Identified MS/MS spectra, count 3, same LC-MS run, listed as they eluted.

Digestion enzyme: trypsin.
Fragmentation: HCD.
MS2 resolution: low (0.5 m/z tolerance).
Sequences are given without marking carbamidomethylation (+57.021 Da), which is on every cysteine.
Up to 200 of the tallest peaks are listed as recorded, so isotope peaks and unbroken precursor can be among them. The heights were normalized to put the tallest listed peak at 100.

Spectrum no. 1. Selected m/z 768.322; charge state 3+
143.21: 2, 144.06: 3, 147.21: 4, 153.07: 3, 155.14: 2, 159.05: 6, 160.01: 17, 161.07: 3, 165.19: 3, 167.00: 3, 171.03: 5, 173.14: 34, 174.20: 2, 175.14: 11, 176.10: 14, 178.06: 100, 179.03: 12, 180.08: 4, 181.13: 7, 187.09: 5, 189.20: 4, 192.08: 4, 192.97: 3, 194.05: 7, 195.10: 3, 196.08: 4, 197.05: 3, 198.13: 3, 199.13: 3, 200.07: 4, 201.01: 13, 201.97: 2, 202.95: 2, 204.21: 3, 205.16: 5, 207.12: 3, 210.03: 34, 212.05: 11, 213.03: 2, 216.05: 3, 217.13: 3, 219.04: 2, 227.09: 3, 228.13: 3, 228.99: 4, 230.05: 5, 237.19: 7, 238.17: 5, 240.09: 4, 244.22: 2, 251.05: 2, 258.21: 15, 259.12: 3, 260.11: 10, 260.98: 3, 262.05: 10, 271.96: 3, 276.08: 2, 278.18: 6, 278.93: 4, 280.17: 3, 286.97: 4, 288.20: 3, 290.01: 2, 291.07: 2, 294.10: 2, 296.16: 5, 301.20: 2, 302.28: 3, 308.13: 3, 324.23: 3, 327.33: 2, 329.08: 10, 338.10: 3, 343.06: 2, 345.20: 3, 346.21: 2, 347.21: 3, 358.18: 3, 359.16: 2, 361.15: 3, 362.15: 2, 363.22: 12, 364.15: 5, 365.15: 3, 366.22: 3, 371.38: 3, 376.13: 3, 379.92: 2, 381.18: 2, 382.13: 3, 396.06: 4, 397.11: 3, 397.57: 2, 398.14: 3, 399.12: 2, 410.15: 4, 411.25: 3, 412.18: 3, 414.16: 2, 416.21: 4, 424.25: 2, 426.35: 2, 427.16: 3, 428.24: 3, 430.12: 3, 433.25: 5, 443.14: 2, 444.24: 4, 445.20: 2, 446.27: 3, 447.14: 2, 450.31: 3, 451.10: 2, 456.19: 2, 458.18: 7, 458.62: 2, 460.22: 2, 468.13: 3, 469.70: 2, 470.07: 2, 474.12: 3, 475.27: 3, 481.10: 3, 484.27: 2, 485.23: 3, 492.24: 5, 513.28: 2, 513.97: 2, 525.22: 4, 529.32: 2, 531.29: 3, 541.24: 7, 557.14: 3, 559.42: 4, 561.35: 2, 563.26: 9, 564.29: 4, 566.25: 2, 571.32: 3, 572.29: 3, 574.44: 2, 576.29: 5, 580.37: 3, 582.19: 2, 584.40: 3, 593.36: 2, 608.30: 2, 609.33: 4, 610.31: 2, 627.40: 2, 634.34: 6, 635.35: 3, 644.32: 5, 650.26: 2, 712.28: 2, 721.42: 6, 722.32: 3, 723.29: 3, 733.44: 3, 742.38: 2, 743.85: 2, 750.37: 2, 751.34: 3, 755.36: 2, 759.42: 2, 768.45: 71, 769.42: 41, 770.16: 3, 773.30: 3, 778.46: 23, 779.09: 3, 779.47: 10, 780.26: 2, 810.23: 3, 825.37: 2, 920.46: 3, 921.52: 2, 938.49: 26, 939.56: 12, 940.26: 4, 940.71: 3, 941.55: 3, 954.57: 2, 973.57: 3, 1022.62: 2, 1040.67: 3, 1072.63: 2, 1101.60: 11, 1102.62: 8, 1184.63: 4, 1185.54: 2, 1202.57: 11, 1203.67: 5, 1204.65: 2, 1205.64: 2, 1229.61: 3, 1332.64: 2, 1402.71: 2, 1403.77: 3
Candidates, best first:
1) SIGASNNPCAETYCGSAAESEK: 99%
Residues whose order the peaks leave open: S1-G3, A4-N7, P8-C9, A10-Y13, S20-E21
Peaks accounted for:
y1 147.21
a2 173.14
b3 258.21
y3 363.22
y4 492.24
y5 563.26
y5 isotope 564.29
y6 634.34
y6 isotope 635.35
b7 644.32
y7 721.42
y7 isotope 722.32
y8 778.46
y9 938.49
y9 isotope 939.56
y10 or b11 1101.60
y11 or b12 1202.57
y13 1402.71

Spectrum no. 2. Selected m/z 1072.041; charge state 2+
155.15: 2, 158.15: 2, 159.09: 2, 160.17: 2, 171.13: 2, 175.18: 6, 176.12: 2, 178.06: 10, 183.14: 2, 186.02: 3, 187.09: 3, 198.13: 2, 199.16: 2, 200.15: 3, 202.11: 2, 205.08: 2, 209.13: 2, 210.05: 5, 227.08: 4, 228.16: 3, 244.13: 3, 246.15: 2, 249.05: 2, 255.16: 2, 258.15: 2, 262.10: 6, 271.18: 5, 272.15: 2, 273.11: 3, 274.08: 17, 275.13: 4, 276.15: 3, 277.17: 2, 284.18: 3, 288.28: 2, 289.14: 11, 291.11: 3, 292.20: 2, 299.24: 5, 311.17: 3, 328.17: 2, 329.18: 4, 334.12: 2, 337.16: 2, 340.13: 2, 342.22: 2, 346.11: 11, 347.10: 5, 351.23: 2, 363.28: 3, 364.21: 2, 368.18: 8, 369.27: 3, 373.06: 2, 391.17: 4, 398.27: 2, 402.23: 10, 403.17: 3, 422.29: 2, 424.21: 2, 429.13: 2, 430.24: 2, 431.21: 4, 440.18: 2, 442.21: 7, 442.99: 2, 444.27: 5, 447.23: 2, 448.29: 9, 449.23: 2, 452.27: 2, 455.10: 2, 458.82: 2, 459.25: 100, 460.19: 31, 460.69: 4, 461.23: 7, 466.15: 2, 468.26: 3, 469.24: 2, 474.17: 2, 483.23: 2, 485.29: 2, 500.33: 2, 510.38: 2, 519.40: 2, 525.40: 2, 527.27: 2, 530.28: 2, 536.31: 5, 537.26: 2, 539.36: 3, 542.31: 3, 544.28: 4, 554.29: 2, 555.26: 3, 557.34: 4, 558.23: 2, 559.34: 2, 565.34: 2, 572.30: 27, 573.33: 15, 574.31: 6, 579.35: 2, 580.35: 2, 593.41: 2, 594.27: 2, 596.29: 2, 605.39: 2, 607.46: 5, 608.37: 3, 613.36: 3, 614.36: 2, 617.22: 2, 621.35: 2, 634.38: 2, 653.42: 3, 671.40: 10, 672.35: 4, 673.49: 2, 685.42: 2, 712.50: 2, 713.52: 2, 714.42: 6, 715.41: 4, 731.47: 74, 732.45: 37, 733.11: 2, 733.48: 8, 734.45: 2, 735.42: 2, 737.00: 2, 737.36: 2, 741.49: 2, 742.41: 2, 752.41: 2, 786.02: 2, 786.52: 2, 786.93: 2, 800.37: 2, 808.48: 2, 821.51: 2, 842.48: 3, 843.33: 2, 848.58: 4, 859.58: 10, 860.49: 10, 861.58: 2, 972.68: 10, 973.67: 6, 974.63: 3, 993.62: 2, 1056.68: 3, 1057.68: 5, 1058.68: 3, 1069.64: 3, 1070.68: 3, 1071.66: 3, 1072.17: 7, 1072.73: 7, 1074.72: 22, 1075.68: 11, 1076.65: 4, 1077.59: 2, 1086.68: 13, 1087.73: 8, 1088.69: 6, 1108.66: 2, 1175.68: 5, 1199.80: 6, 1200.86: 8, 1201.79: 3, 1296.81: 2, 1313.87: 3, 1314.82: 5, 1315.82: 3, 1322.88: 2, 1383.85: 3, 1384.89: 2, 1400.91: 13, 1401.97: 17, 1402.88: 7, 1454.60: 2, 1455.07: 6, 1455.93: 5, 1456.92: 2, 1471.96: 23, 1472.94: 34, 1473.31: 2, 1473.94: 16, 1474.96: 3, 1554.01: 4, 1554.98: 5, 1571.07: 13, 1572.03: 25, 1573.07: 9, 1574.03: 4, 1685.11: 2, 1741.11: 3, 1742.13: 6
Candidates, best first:
1) (carb)-ACQGLVASNLNLKPGECLR: 90%
Residues whose order the peaks leave open: A1-Q3, G4-L5, G15-E16
Peaks accounted for:
y1 175.18
y2 288.28
b4-H2O 442.21
y3 448.29
y3 isotope 449.23
b5-H2O 555.26
b5 573.33
b5 isotope 574.31
y5 634.38
y6-NH3 714.42
y6 731.47
y6 isotope 732.45
y7 859.58
y8 972.68
y8 isotope 973.67
b10 1057.68
b10 isotope 1058.68
y9-NH3 1069.64
y9 1086.68
y9 isotope 1087.73
y10 1199.80
y11 1313.87
y12-NH3 1383.85
y12 1400.91
y13 1471.96
y14 1571.07
y16 1741.11

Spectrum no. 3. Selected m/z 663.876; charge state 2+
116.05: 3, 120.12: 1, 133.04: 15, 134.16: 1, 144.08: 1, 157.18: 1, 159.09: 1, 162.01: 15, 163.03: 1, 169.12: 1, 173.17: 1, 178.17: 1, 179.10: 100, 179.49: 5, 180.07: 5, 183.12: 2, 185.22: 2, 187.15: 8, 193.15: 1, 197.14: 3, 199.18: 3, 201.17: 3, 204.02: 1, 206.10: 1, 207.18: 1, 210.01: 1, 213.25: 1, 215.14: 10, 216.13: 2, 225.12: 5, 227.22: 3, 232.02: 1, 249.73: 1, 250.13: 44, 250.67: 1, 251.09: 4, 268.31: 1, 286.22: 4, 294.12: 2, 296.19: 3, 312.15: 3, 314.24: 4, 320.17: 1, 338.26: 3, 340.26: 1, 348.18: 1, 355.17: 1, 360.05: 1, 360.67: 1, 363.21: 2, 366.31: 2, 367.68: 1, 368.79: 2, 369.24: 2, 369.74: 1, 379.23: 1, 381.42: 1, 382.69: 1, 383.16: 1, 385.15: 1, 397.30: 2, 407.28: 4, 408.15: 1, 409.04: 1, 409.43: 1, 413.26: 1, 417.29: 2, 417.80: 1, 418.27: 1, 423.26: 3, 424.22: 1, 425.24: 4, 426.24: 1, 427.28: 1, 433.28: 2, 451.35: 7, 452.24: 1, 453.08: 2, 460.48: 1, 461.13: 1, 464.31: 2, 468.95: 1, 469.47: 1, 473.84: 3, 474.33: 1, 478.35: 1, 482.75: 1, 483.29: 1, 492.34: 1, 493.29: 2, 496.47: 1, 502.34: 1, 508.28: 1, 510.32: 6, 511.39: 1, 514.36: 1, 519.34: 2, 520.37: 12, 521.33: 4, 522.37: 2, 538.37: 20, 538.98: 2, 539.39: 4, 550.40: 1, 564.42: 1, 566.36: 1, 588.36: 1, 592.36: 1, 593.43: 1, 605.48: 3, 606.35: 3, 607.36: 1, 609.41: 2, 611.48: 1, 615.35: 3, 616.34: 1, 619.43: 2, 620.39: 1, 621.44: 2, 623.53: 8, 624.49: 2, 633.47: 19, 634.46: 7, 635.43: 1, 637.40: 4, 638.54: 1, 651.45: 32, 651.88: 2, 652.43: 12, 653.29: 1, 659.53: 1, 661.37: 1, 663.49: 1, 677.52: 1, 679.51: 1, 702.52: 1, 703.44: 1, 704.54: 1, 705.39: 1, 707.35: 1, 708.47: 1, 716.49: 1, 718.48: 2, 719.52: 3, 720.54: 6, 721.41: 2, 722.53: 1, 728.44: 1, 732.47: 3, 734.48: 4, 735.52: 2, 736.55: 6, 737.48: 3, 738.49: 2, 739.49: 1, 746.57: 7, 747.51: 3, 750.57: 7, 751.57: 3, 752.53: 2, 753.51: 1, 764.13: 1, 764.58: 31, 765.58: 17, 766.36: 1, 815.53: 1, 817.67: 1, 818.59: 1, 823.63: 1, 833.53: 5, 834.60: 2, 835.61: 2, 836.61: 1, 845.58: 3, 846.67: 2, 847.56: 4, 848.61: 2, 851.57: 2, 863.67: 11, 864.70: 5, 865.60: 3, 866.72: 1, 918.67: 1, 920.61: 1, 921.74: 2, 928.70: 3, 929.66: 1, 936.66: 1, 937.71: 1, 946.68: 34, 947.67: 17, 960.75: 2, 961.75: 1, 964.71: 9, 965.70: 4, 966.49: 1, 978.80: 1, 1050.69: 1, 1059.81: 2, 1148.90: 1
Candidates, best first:
1) LLSHSLLVTLAC: 99%
Residues whose order the peaks leave open: none
Peaks accounted for:
y1-NH3 162.01
y1 179.10
a2 199.18
b2 227.22
y2 250.13
a3 286.22
b3-H2O 296.19
b3 314.24
y3 363.21
b4-H2O 433.28
b4 451.35
b4 isotope 452.24
a5 510.32
b5-H2O 520.37
b5-H2O isotope 521.33
b5 538.37
b6-H2O 633.47
b6-H2O isotope 634.46
b6 651.45
a7 736.55
b7-H2O 746.57
b7-H2O isotope 747.51
b7 764.58
b7 isotope 765.58
b8-H2O 845.58
b8-H2O isotope 846.67
b8 863.67
b8 isotope 864.70
b9-H2O 946.68
b9-H2O isotope 947.67
b9 964.71
b9 isotope 965.70